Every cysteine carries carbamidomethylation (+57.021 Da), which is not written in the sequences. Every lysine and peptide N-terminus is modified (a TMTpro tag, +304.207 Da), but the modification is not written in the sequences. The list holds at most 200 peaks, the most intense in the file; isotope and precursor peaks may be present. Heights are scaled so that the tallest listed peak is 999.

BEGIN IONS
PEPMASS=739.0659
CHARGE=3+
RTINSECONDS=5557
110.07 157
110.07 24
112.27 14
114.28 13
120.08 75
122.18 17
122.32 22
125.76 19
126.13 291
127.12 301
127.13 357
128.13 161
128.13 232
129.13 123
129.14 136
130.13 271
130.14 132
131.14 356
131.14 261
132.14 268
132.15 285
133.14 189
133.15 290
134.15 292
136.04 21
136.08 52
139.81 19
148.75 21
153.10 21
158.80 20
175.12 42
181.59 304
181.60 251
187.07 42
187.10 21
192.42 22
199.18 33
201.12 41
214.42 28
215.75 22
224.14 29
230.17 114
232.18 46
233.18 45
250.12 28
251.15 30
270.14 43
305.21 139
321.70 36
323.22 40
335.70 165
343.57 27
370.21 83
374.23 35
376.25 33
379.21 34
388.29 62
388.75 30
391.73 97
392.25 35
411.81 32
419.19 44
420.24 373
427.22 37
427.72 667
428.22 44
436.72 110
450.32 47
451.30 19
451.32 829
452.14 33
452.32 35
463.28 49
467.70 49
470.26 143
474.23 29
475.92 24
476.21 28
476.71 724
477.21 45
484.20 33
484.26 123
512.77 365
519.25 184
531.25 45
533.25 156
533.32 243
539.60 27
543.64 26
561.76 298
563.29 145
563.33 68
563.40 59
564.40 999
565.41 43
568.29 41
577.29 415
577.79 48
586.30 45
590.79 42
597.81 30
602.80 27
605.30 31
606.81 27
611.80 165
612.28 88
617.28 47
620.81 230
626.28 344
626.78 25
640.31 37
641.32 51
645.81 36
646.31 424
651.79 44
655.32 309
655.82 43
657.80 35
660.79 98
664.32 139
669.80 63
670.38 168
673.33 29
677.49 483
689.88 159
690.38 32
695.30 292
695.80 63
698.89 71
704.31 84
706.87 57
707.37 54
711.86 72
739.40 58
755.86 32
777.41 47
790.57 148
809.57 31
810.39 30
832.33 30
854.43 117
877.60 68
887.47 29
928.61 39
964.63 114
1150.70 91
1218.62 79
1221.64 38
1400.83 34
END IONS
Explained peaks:
mz,ion
451.32,y1 +K
564.40,y2 +L
677.49,y3 +I
790.57,y4 +L
877.60,y5 +S
964.63,y6 +S
1150.70,y8 +GE
420.24,b1 +D
533.32,b2 +L
670.38,b3 +H
335.70,b3++
419.19,b4++ +S(+79.97)
476.71,b5++ +D
533.25,b6++ +L
561.76,b7++ +G
626.28,b8++ +E
669.80,b9++ +S
370.21,b4-H3PO4++
854.43,b5-H3PO4
427.72,b5-H3PO4++
467.70,b5-H2O++
484.26,b6-H3PO4++
512.77,b7-H3PO4++
577.29,b8-H3PO4++
617.28,b8-H2O++
620.81,b9-H3PO4++
660.79,b9-H2O++
664.32,b10-H3PO4++
704.31,b10-H2O++
777.41,b12-H3PO4++
392.25,a1
187.07,int. GE
201.12,int. SL
251.15,int. LH
110.07,H immonium
305.21,whole tag
126.13,reporter
127.12,reporter
127.13,reporter
128.13,reporter
128.13,reporter
129.13,reporter
129.14,reporter
130.13,reporter
130.14,reporter
131.14,reporter
131.14,reporter
132.14,reporter
132.15,reporter
133.14,reporter
133.15,reporter
134.15,reporter
428.22,b5-H3PO4++ isotope
452.32,y1 isotope
477.21,b5++ isotope
565.41,y2 isotope
577.79,b8-H3PO4++ isotope
626.78,b8++ isotope
Proposed sequence: DLHS(+79.97)DLGESSLILK - secure
Modified residues: phosphorylation on S4
Chemical formula: C82[13C]14H162N19[15N]4O33P
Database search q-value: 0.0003
Neutral mass: 2214.176 Da
Order not fixed by the main ion series: none

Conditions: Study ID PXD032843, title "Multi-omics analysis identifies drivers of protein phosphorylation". Taxonomy: Mus musculus. Protease used: trypsin. Fragmentation used: HCD.